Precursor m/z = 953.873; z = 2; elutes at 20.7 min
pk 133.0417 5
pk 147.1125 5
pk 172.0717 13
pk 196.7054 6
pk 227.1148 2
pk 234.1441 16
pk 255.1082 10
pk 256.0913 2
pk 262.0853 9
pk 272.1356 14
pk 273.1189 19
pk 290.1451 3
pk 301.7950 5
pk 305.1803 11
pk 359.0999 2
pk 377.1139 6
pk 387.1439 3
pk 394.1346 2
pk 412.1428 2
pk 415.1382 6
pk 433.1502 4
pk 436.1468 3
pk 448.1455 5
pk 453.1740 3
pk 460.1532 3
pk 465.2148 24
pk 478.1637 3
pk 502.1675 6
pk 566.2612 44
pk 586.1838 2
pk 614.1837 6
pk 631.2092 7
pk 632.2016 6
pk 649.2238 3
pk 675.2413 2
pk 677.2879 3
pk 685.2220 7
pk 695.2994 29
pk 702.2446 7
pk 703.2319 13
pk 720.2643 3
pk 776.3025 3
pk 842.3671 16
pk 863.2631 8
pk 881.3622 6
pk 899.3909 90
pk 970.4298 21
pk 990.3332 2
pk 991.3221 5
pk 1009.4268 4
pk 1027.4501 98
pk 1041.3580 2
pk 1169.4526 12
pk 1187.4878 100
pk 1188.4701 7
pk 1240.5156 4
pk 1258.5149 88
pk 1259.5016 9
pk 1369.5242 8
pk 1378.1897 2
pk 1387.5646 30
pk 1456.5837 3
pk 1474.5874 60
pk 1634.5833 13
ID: GNTC(cam)SEAC(cam)GAGFETC(cam)ASK, 99%
Modified residues: carbamidomethylation on C4, carbamidomethylation on C8 and carbamidomethylation on C15; Formula: C73H115N23O31S3; Calculated monoisotopic mass: 1905.7291 Da; Explained intensity: 86%; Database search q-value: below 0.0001; Protein match: Prp 4 CRoW domain-containing protein (SMACR_01663, A0A8S9A4M7); Location: 63-80; Observed mass: 1905.731 Da
Peak annotations: 147.11 (y1), 234.14 (y2), 305.18 (y3), 465.21 (y4), 566.26 (y5), 695.30 (y6), 842.37 (y7), 899.39 (y8), 970.43 (y9), 1027.45 (y10), 1187.49 (y11), 1258.51 (y12), 1387.56 (y13), 1474.59 (y14), 172.07 (b2), 273.12 (b3), 433.15 (b4), 649.22 (b6), 720.26 (b7), 677.29 (y6-H2O), 1009.43 (y10-H2O), 1240.52 (y12-H2O), 1456.58 (y14-H2O), 255.11 (b3-H2O), 256.09 (b3-NH3), 415.14 (b4-H2O), 502.17 (b5-H2O), 631.21 (b6-H2O), 632.20 (b6-NH3), 702.24 (b7-H2O), 703.23 (b7-NH3), 863.26 (b8-NH3), 990.33 (b10-H2O), 991.32 (b10-NH3), 262.09 (TC(cam) internal), 359.10 (C(cam)SE-H2O internal), 377.11 (C(cam)SE internal), 448.15 (C(cam)SEA internal), 133.04 (imm C(cam))

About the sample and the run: The sample under study is from Sordaria macrospora. Experimental condition: strain: R19027 (wild type); genotype: wild type; genome: PRJNA391581; material: mycelium; time: 7 days; medium: BMM liquid medium; method: trypsin digestion, pH 8. The protein sample was treated with trypsin for digestion.